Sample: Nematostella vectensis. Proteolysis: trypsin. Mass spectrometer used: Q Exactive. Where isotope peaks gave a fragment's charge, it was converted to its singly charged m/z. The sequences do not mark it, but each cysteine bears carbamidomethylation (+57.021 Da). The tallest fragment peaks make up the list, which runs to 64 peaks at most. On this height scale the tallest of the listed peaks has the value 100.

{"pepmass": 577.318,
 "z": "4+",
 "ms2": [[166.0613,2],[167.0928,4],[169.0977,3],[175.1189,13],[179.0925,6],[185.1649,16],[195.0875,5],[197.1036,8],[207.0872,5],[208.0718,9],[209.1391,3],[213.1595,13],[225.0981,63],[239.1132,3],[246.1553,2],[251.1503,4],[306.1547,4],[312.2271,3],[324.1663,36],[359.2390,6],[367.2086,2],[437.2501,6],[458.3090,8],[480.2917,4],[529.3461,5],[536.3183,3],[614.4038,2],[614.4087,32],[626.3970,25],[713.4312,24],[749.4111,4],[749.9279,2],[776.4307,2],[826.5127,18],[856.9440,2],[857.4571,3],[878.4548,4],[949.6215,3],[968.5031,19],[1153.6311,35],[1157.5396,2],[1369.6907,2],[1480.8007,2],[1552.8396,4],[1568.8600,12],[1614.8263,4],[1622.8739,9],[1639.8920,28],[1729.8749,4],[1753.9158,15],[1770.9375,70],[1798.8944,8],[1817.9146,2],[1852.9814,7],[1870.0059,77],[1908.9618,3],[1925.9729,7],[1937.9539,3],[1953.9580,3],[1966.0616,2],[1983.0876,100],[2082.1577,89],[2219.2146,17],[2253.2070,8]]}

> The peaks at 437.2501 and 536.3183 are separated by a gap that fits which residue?
The two peaks differ by 99.0682; this matches valine (V), residue mass 99.0684.

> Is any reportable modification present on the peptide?
No, there is none to report.

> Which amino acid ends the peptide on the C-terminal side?
Arginine (R).

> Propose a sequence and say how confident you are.
1) SHVIVMAATNRPNSVDVALRR (99%)

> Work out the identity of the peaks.
1983.09 = y_18 | 2082.16 = y_19 | 1870.01 = y_17 | 1770.94 = y_16 | 225.10 = b_2 | 324.17 = b_3 | 1153.63 = parent(2+) | 614.41 = y_5 | 1639.89 = y_15 | 2219.21 = y_20 | 185.16 = int. VI-28 | 1753.92 = y_16-17 | 213.16 = int. VI | 175.12 = y_1 | 1568.86 = y_14 | 1622.87 = y_15-17 | 197.10 = a_2 | 1852.98 = y_17-17 | 437.25 = b_4 | 207.09 = b_2-18 | 306.15 = b_3-18 | 749.41 = y_13(2+) | 536.32 = b_5 | 312.23 = int. VIV | 1480.80 = y_13-17 | 1966.06 = y_18-17

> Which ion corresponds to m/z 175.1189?
m/z 175.1189 is assigned as y_1, that is, the last residue (R), charge 1+.